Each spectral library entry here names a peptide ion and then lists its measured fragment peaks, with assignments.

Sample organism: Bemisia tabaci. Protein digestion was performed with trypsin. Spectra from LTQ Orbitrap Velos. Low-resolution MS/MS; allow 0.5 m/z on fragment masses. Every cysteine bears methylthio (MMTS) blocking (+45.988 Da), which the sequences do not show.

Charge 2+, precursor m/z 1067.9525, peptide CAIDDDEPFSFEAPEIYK
[649.34,47] [y5]
[650.50,9] [y5 13C]
[661.22,5] [b6-H2O]
[679.23,5] [b6]
[720.45,32] [y6]
[721.40,8] [y6 13C]
[790.27,8] [b7-H2O]
[808.21,15] [b7]
[809.33,8] [b7 13C]
[849.37,23] [y7]
[850.42,7] [y7 13C]
[958.04,8] [y16(2+)]
[996.38,23] [y8]
[1034.09,6] [b9-H2O]
[1038.33,5]
[1049.59,5]
[1052.02,21] [b9]
[1083.41,15] [y9]
[1084.50,8] [y9 13C]
[1121.46,8] [b10-H2O]
[1139.29,7] [b10]
[1192.61,5]
[1230.52,7] [y10]
[1269.24,6]
[1286.42,9] [b11]
[1287.33,6] [b11 13C]
[1327.46,100] [y11]
[1328.46,47] [y11 13C]
[1397.30,5] [b12-H2O]
[1415.32,21] [b12]
[1416.38,8] [b12 13C]
[1456.55,13] [y12]
[1457.55,6] [y12 13C]
[1468.41,9] [b13-H2O]
[1469.36,7] [b13-H2O 13C]
[1486.34,29] [b13]
[1487.32,15] [b13 13C]
[1571.51,6] [y13]
[1825.47,7] [b16]
[1826.53,7] [b16 13C]
Probability correct: 0.99